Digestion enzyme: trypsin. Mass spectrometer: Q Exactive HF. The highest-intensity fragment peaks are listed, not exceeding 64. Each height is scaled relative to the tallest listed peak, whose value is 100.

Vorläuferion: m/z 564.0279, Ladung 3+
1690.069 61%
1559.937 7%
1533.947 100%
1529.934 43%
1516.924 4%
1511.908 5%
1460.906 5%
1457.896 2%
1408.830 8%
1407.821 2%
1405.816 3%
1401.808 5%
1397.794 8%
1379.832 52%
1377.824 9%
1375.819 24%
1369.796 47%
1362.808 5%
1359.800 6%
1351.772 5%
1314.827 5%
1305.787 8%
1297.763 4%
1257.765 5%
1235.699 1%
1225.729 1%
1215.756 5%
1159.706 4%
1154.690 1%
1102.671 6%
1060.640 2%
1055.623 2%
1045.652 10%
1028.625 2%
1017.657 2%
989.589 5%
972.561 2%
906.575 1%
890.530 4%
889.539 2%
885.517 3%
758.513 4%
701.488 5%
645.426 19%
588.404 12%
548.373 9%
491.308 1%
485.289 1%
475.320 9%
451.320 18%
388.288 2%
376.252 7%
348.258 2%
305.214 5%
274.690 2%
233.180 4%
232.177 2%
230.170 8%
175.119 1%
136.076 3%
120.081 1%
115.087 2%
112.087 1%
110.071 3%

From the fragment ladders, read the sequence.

Converting the precursor at m/z 564.0279 (3+) to neutral mass gives 1689.062 Da.

y series, read from the C-terminus, starting from water plus a proton (19.018):
y1 451.320: +432.302 = K(+304.21)
y2 548.373: +97.053 = P
y3 645.426: +97.053 = P
y? 989.589: +344.163 = a gap of unknown composition
y? 1102.671: +113.082 = L/I
y? 1215.756: +113.085 = L/I
y? 1314.827: +99.071 = V
Spacing between the final y ion and MH+: 375.24 = A with the terminal +304.21

b series (read from the N-terminus; start 1.007, a proton):
b1 376.252: +375.245 = A with the terminal +304.21
b2 475.320: +99.068 = V
b3 588.404: +113.084 = L/I
b4 701.488: +113.084 = L/I
b5 758.513: +57.025 = G
b7 1045.652: +287.139 = a gap, perhaps M + R, or T + W
Subtract the last b ion from the whole peptide (MH+, less water): 626.41 = a gap of unknown composition

Partial sequence: (+304.21)-AVLLG<287.139>PPK(+304.21). L is written for L/I.

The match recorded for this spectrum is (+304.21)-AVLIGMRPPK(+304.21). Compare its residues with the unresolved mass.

- MR: calculated 287.142, observed 287.139
Whole peptide: calculated 1689.062 Da, measured 1689.062.

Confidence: secure
Assignments:
precursor: 1690.069
y3: 645.426
y1: 451.320
b3: 588.404
b7: 1045.652
b2: 475.320
y2: 548.373
b1: 376.252
y7: 1102.671
y9: 1314.827
intact tag: 305.214
y8: 1215.756
b4: 701.488
y6: 989.589
b5: 758.513
a7: 1017.657
y6-NH3: 972.561
a1: 348.258
b7-NH3: 1028.625
y2++: 274.690
immonium R-NH3: 112.087